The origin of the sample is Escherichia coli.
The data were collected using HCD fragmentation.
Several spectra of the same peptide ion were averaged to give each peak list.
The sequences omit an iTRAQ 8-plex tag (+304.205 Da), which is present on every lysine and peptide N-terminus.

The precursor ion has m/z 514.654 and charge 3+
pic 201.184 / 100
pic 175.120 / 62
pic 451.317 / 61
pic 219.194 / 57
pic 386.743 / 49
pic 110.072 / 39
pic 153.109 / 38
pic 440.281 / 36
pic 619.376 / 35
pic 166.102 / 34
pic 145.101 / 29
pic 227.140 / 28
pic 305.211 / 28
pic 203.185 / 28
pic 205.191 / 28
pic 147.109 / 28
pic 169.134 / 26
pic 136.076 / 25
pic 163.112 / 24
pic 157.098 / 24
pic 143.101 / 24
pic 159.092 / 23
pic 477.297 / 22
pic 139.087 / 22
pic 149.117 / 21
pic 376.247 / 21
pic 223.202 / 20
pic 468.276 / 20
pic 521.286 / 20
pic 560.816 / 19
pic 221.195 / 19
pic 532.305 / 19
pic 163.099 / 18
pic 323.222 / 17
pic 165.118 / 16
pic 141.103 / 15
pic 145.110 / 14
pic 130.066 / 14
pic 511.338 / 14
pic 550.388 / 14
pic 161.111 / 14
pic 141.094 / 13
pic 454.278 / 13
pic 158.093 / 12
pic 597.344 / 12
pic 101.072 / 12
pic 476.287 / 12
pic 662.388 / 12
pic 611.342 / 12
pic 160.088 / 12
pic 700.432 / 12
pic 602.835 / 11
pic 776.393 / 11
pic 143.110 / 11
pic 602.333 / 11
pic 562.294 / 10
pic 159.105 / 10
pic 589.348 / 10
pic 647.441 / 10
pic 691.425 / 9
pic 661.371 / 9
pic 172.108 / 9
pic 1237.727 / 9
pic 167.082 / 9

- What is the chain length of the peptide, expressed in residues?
  8 residues in total.

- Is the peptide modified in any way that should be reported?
  No, none.

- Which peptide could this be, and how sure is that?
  {"TDKLTSLR": "high, 99%"}

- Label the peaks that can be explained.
  y1 = 175.120, b6-NH3^2+ = 619.376, intact tag = 305.211, b3^2+ = 477.297, b2 = 521.286, y6^2+ = 511.338, y1-NH3 = 158.093, y4 = 476.287, b6-NH3 = 1237.727

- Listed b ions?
  b2 and b3.

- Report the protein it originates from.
  Transaldolase B (talB, P0A870), residues 2 to 9.